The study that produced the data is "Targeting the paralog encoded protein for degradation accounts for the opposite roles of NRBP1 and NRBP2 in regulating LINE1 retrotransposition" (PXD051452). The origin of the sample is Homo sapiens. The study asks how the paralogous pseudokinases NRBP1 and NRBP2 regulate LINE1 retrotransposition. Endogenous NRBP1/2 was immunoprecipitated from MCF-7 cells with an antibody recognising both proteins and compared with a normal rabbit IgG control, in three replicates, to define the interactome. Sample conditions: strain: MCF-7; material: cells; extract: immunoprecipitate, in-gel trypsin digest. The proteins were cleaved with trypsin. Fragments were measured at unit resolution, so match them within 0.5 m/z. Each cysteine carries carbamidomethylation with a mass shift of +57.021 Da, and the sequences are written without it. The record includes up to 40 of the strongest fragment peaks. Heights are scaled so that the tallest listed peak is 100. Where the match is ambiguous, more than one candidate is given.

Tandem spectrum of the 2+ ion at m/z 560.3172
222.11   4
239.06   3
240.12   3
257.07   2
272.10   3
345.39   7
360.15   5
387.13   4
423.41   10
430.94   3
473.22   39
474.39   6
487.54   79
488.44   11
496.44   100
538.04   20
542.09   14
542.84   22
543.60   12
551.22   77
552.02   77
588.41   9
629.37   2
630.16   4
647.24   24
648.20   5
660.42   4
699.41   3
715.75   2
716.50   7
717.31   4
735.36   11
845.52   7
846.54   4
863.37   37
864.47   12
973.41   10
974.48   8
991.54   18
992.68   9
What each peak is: 360.15 y(3), 473.22 y(4), 588.41 y(5), 863.37 y(7), 991.54 y(8), 496.44 y(8)++, 257.07 b(2), 647.24 b(5), 973.41 b(8), 699.41 y(6)-NH3, 845.52 y(7)-H2O, 423.41 y(7)-H2O++, 239.06 b(2)-H2O, 387.13 b(3)-NH3, 629.37 b(5)-H2O, 630.16 b(5)-NH3, 487.54 b(8)++ or y(8)-H2O++, 551.22 parent-H2O++, 474.39 y(4) isotope, 648.20 b(5) isotope, 846.54 y(7)-H2O isotope, 864.47 y(7) isotope, 992.68 y(8) isotope
Top candidate: KQFQDLGRK
How sure: confident
Not ruled out: none close
Mass error: +0.2 ppm
Share of listed intensity explained: 69%
Cleavages seen: 6 of 8
Protein: Probable ATP-dependent RNA helicase DDX23 (DDX23, Q9BUQ8)
Position in protein: 196-204
Protein's organism: Homo sapiens
Stretches of unproven order: F3-Q4, G7-R8